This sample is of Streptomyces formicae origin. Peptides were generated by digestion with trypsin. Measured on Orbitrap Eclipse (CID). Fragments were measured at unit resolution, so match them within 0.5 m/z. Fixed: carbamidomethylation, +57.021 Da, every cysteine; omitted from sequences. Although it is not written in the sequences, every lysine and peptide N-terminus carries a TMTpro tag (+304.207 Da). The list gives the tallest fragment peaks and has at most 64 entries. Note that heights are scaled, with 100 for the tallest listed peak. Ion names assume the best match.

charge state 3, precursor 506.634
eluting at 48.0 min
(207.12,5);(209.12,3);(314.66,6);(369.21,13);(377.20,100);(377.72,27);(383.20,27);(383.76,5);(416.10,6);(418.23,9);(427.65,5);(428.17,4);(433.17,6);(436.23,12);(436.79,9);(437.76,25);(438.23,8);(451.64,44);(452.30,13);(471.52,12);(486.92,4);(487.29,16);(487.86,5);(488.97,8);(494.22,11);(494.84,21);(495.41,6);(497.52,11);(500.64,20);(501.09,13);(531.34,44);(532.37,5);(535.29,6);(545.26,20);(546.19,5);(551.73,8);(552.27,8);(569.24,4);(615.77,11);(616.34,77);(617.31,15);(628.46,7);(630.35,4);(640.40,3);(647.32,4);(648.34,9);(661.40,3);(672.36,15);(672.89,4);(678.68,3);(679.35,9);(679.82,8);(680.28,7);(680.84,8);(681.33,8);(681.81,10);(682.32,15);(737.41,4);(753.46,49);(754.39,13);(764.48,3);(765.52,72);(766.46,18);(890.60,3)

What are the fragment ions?
  545.26 y4
  616.34 y5
  753.46 y6
  377.20 y6++
  890.60 y7
  494.22 y8++
  418.23 b1
  531.34 b2
  628.46 b3
  765.52 b4
  383.20 b4++
  451.64 b5++
  487.29 b6++
  551.73 b7++
  615.77 b8++
  672.36 b9++
  436.79 y7-H2O++
  500.64 precursor-H2O+++
  532.37 b2 13C
  546.19 y4 13C
  617.31 y5 13C
  754.39 y6 13C
  766.46 b4 13C

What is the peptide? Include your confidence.
LLPHHAEQIR
How sure: 0.99
Next best: none in contention